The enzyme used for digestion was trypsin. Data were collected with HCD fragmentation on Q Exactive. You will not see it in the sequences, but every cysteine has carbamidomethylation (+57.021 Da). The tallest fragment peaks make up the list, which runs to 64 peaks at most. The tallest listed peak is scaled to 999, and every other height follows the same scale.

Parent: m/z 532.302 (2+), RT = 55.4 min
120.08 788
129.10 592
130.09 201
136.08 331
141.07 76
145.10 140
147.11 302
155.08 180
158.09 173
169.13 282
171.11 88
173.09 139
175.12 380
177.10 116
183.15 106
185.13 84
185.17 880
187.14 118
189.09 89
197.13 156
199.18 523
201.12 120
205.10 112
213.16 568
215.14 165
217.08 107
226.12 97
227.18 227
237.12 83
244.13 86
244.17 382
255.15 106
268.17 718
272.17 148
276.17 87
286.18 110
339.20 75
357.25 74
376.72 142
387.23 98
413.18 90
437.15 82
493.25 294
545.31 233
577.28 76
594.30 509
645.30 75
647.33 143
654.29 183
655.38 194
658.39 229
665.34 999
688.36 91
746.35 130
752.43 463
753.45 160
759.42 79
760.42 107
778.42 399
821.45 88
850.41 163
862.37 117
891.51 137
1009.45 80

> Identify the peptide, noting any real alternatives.
ATLIATGGFGR (very likely, 90%)

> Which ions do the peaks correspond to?
y7 at 665.34, imm F at 120.08, b3-H2O at 268.17, y6 at 594.30, y8 at 778.42, y1 at 175.12, y5 at 493.25, b2-H2O at 155.08, y1-NH3 at 158.09, y7-H2O at 647.33, a2 at 145.10, b2 at 173.09, y9 at 891.51, b3 at 286.18, y8-H2O at 760.42, y6-NH3 at 577.28

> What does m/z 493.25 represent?
Assignment for m/z 493.25: y5, i.e. the last 5 residues (GGFGR), charge 1+.

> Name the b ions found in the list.
b2 and b3.

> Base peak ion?
The signal at m/z 665.34 corresponds to y7, namely the last 7 residues (ATGGFGR), charge 1+.

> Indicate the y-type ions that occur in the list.
y1, y5, y6, y7, y8 and y9.